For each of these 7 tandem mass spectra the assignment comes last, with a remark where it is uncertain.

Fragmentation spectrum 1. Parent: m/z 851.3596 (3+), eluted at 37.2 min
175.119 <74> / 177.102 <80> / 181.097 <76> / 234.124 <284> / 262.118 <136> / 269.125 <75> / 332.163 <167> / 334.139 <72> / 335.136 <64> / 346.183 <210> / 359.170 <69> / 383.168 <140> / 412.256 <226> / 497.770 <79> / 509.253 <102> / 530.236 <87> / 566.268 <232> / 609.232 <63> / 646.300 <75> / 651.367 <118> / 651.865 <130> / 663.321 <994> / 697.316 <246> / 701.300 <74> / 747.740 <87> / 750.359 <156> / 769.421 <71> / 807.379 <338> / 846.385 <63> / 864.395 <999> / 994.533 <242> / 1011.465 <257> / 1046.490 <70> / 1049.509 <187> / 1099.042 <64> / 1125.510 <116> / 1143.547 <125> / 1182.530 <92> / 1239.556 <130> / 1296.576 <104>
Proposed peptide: [+57.0215]-GFGDGYNGYGGGPGGGNFGGSPGYGGGR
Assignment confidence: uncertain
Competing matches: GFGD[+57.0215]GYNGYGGGPGGGNFGGSPGYGGGR, outside chance
Precursor neutral mass: 2551.057 Da
What each peak is, taking the likeliest candidate: 175.119 -> y1 | 234.124 -> a2 | 262.118 -> b2 | 269.125 -> int GGGP | 332.163 -> y7++ | 335.136 -> int GYN | 346.183 -> y4 | 383.168 -> int PGGGN | 509.253 -> y5 | 530.236 -> int PGGGNF | 566.268 -> y6 | 646.300 -> y7-NH3 | 663.321 -> y7 | 697.316 -> y16++ | 750.359 -> y8 | 807.379 -> y9 | 846.385 -> y10-H2O | 864.395 -> y10 | 1011.465 -> y11 | 1125.510 -> y12 | 1182.530 -> y13 | 1239.556 -> y14 | 1296.576 -> y15

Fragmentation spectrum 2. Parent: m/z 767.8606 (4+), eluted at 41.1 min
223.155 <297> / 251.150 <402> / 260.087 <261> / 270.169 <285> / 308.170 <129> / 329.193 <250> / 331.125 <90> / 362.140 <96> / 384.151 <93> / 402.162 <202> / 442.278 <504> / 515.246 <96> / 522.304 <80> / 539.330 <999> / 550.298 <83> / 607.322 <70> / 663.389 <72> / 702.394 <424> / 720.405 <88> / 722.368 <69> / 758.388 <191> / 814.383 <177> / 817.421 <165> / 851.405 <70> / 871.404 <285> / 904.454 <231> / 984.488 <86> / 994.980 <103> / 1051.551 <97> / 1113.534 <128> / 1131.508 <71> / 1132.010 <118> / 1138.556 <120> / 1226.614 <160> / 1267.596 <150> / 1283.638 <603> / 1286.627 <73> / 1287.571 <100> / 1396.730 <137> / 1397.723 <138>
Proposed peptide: SGDAAIVDMVPGK[+57.0215]PM[+15.9949]C[+57.0215]VESFSDYPPLGR
Assignment confidence: outside chance
Competing matches: SGDAAIVDM[+57.0215]VPGKPM[+15.9949]C[+57.0215]VESFSDYPPLGR, outside chance; SGDAAIVD[+57.0215]M[+15.9949]VPGKPMC[+57.0215]VESFSDYPPLGR, outside chance; SGDAAIVD[+57.0215]MVPGKPM[+15.9949]C[+57.0215]VESFSDYPPLGR, outside chance
Precursor neutral mass: 3067.413 Da
What each peak is, taking the likeliest candidate: 260.087 -> b3 | 270.169 -> y5++ | 331.125 -> b4 | 384.151 -> b5-H2O | 402.162 -> b5 | 442.278 -> y4 | 515.246 -> b6 | 522.304 -> y5-NH3 | 539.330 -> y5 | 702.394 -> y6 | 817.421 -> y7 | 904.454 -> y8 | 1113.534 -> b12 | 1138.556 -> y10 | 1267.596 -> y11

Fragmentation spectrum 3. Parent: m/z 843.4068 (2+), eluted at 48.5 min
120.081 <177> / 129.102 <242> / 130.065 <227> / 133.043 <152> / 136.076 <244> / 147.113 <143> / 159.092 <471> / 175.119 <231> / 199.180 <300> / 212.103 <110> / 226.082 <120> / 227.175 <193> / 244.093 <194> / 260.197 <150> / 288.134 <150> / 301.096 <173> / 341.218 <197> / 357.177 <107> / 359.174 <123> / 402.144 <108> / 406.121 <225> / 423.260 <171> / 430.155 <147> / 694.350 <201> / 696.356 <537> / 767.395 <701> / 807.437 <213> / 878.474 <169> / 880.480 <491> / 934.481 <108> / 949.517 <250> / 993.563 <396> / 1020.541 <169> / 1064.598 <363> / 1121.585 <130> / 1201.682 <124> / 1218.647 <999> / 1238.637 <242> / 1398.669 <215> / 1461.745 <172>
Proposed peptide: WTC[+57.0215]C[+71.0371]ALLAGSEYLK
Assignment confidence: probable
From protein: Eukaryotic translation initiation factor 3 subunit D (EIF3D, O15371)
Taxon: Homo sapiens
Precursor neutral mass: 1684.799 Da
What each peak is: 129.102 -> y1-H2O | 133.043 -> imm. C(cam) | 136.076 -> imm. Y | 147.113 -> y1 | 159.092 -> imm. W | 199.180 -> int LL-CO | 227.175 -> int LL | 260.197 -> y2 | 288.134 -> b2 | 359.174 -> int C[+71.0371]AL | 406.121 -> int C[+57.0215]C[+71.0371]A | 423.260 -> y3 | 430.155 -> b3-H2O | 696.356 -> y6 | 767.395 -> y7 | 880.480 -> y8 | 993.563 -> y9 | 1064.598 -> y10 | 1238.637 -> y11 | 1398.669 -> y12

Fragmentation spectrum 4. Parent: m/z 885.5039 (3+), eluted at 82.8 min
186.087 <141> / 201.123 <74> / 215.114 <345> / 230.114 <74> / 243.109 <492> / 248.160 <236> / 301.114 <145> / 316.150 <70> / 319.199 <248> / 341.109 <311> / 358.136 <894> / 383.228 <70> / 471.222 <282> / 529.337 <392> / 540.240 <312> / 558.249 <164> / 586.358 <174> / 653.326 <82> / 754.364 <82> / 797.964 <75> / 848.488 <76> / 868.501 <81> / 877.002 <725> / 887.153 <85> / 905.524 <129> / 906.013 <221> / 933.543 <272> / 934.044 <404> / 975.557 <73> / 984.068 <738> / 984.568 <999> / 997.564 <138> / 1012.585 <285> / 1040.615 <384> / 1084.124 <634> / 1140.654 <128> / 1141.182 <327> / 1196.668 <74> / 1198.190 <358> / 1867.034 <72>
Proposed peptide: none found
Precursor neutral mass: 2653.490 Da

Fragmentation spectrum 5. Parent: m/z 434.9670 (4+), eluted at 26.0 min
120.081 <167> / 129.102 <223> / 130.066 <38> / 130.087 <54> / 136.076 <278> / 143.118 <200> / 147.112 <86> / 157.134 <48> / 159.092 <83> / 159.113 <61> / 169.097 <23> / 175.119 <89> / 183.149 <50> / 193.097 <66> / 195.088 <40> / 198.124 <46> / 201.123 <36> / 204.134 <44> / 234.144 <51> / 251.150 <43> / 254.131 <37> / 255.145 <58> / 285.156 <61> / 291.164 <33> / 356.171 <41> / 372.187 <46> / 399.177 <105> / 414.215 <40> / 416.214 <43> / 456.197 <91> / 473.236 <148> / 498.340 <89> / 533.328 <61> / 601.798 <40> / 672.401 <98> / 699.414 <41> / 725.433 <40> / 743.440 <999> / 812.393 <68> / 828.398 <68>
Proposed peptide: [+57.0215]-INSYGYGDHYIHIK
Assignment confidence: outside chance
Precursor neutral mass: 1735.839 Da
What each peak is: 129.102 -> y1-H2O | 130.087 -> y1-NH3 | 136.076 -> imm. Y | 143.118 -> a1 | 147.112 -> y1 | 285.156 -> b2 | 372.187 -> b3 | 601.798 -> y10++

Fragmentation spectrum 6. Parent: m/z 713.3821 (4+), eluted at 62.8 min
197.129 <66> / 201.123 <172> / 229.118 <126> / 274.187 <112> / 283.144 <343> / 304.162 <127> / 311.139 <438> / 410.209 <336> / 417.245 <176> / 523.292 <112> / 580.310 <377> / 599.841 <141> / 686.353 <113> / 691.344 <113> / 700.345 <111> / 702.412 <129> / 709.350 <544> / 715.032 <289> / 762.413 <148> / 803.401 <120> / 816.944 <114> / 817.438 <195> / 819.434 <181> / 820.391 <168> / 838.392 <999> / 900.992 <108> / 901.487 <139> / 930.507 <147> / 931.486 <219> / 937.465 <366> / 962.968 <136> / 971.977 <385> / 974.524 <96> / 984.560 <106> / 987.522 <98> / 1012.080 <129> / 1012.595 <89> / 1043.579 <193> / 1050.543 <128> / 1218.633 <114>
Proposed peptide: YFVLYKPPPK[+57.0215]DNIPALVEEYLER
Assignment confidence: outside chance
Competing matches: YFVLYK[+57.0215]PPPKDNIPALVEEYLER, outside chance; YFVLYKPPPKD[+57.0215]NIPALVEEYLER, outside chance
Precursor neutral mass: 2849.499 Da
What each peak is, taking the likeliest candidate: 201.123 -> int VE-CO | 229.118 -> int VE | 283.144 -> a2 | 304.162 -> y2 | 311.139 -> b2 | 410.209 -> b3 | 417.245 -> y3 | 523.292 -> b4 | 580.310 -> y4 | 686.353 -> b5 | 691.344 -> y5-H2O | 709.350 -> y5 | 816.944 -> b13++ | 820.391 -> y6-H2O | 838.392 -> y6 | 900.992 -> b15++ | 901.487 -> b15++ M+1 | 937.465 -> y7 | 1050.543 -> y8 | 1218.633 -> y10

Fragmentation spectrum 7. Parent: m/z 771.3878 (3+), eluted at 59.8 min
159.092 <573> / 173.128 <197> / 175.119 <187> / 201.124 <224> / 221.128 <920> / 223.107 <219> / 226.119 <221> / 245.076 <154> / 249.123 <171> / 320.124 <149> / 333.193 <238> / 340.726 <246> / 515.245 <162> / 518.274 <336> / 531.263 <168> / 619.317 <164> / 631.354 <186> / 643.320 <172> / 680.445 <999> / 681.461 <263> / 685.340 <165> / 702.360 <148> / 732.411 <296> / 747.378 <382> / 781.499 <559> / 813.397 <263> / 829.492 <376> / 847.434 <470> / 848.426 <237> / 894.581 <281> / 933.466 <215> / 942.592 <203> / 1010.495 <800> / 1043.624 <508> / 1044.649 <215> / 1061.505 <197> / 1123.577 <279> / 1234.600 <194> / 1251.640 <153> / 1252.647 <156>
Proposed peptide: TFGK[+57.0215]QQWQQLYDTLNAWK
Assignment confidence: uncertain
Competing matches: [+57.0215]-TFGKQQWQQLYDTLNAWK, outside chance
Precursor neutral mass: 2311.142 Da
What each peak is, taking the likeliest candidate: 159.092 -> imm. W | 221.128 -> a2 | 249.123 -> b2 | 333.193 -> y2 | 518.274 -> y4 | 531.263 -> b8++ | 619.317 -> b5 | 631.354 -> y5 | 643.320 -> b10-NH3++ | 732.411 -> y6 | 747.378 -> b6 | 847.434 -> y7 | 933.466 -> b7 | 1010.495 -> y8 | 1061.505 -> b8 | 1123.577 -> y9 | 1234.600 -> y10-NH3 | 1251.640 -> y10 | 1252.647 -> y10 M+1

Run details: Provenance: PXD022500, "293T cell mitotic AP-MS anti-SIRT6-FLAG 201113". Species of origin: Homo sapiens. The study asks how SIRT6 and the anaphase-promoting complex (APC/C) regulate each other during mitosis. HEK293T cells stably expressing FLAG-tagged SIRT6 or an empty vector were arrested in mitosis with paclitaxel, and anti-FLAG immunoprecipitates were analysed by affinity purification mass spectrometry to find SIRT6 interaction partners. Experimental condition: strain: HEK293T; material: cells; treatment: paclitaxel (mitotic arrest); time: mitosis; medium: DMEM with 10% fetal bovine serum; extract: anti-FLAG immunoprecipitation, in-gel digest. Proteins were cut into peptides with trypsin. Recorded with HCD fragmentation (instrument: Q Exactive HF).